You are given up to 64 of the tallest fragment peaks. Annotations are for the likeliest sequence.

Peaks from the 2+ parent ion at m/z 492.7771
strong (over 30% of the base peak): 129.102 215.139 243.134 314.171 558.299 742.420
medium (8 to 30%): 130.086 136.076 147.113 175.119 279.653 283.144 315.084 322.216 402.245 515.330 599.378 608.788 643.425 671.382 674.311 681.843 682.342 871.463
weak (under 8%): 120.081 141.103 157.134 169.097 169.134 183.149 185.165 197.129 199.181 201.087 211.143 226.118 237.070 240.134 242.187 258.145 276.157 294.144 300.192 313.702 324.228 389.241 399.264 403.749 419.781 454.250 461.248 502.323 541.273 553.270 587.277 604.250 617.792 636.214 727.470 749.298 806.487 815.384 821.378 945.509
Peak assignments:
175.119,y1+
461.248,y4+
558.299,y5+
279.653,y5++
671.382,y6+
742.420,y7+
871.463,y8+
243.134,b2+
314.171,b3+
541.273,y5-NH3+
215.139,a2+
141.103,int. PA-CO
169.097,int. PA
183.149,int. LP-CO
201.087,int. EA
211.143,int. LP
Best match: IEALPASQR
Match probability: 0.99
Modifications: none
Bonds covered: 6 of 8
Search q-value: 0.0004
Order taken from the database: A6-Q8

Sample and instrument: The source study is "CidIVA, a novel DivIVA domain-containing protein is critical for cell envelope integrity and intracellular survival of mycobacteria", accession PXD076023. Conditions of this sample: organism: Mycobacterium smegmatis; material: cell lysate immunoprecipitate; treatment: anti-FLAG pull-down; time: 12 h growth. Digestion was done with trypsin. Fragmentation: HCD; instrument: orbitrap.